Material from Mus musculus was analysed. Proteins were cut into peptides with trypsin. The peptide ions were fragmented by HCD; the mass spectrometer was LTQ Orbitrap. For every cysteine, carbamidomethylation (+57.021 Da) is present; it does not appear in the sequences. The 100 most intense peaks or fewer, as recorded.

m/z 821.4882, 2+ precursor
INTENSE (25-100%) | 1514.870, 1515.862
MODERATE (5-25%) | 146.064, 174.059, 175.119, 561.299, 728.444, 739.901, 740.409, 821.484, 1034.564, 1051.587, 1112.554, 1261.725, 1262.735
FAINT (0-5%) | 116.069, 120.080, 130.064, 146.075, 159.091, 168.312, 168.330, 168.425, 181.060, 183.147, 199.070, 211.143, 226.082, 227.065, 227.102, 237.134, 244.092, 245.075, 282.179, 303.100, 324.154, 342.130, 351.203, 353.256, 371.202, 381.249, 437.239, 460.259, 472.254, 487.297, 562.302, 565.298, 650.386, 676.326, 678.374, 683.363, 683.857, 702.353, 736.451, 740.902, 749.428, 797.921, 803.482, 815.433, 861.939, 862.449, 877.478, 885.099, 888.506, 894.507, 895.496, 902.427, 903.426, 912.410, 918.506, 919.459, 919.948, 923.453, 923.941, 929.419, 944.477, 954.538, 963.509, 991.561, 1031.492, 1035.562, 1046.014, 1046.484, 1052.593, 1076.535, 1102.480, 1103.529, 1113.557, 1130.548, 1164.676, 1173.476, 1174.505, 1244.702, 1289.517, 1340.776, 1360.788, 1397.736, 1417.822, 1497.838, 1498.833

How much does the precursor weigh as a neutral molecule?
Neutral mass: 1640.962 Da; formula: (m/z − 1.00728) × 2.

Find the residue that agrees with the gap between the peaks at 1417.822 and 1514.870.
The difference is 97.048, which corresponds to proline (P), residue mass 97.053.

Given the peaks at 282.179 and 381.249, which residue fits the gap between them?
The gap equals 99.070 and corresponds to valine (V), which has a residue mass of 99.068.

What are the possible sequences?
[Dimethyl]-VPGVPLPPEIQLAQR - 90%

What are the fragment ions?
  1514.870 y14
  1515.862 y14 M+1
  1261.725 y11
  175.119 y1
  1051.587 y9
  1034.564 y9-NH3
  1262.735 y11 M+1
  728.444 y6
  821.484 p^2
  1497.838 y14-NH3
  381.249 b4
  565.298 internal-PPEIQ
  437.239 internal-LPPE
  1244.702 y11-NH3
  749.428 y14-NH3^2
  353.256 a4
  1052.593 y9 M+1
  1417.822 y13
  954.538 y8
  227.102 internal-PE
  1498.833 y14-NH3 M+1
  324.154 internal-PPE
  183.147 internal-PL-CO
  211.143 internal-PL
  282.179 b3
  1035.562 y9-NH3 M+1
  351.203 internal-PGVP
  1164.676 y10
  487.297 y4
  1360.788 y12